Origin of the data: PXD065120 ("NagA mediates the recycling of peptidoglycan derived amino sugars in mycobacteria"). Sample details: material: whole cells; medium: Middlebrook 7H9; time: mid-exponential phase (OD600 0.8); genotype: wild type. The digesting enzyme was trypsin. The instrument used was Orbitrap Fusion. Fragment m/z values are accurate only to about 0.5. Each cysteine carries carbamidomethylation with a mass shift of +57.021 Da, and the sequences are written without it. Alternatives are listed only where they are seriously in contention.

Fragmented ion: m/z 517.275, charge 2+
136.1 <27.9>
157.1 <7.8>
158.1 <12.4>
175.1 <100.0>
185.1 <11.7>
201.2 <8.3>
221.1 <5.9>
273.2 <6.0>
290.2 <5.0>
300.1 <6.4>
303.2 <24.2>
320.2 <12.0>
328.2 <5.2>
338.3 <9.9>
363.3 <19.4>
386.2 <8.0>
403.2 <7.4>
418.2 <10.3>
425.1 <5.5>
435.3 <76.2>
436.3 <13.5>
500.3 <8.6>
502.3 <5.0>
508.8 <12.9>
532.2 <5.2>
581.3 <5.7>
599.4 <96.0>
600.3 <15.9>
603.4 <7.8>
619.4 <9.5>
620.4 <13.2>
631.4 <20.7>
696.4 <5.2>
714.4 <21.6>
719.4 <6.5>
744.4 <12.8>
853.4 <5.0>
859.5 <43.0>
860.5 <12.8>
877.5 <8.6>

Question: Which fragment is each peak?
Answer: 157.1 y1-H2O, 158.1 y1-NH3, 175.1 y1, 273.2 y2-NH3, 290.2 y2, 300.1 y5^2+, 303.2 b2-NH3, 320.2 b2, 386.2 y3-NH3, 403.2 y3, 418.2 b3-NH3, 435.3 b3, 436.3 b3 isotope, 502.3 y4, 532.2 b4, 581.3 y5-H2O, 599.4 y5, 600.3 y5 isotope, 603.4 a5, 631.4 b5, 696.4 y6-H2O, 714.4 y6, 744.4 b6, 853.4 y7-NH3, 859.5 b7, 860.5 b7 isotope

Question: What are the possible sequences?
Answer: YRDPVLDR
How sure: very high, 99%

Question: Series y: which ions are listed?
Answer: y1, y2, y3, y4, y5 and y6.

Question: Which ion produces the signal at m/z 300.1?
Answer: Ion: y5^2+. m/z: 300.1. Corresponds to the last 5 residues (PVLDR), charge 2+.

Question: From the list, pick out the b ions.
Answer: b2, b3, b4, b5, b6 and b7.

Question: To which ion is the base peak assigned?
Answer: m/z 175.1 is labelled y1, which refers to the last residue (R), charge 1+.